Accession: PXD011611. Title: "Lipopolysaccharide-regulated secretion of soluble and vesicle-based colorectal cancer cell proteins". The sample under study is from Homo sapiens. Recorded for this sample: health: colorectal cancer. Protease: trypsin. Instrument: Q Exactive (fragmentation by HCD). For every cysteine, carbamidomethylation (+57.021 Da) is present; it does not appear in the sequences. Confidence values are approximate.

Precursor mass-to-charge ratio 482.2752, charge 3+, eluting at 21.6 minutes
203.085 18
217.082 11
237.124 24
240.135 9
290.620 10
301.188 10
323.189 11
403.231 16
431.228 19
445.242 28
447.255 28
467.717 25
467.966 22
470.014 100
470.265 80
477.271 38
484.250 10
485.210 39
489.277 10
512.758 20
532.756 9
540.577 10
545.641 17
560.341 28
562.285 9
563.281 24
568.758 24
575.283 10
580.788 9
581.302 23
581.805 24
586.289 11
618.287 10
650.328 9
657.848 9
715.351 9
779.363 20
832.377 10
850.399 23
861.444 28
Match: LKRTQ[Deamidated]EQISNVK [20%]; LKRTQEQ[Deamidated]ISNVK [15%]; other [65%]
Observed mass: 1443.804 Da
Assigned peaks (top candidate): [(447.26, "y4"), (560.34, "y5"), (657.85, "y11-NH3^2")]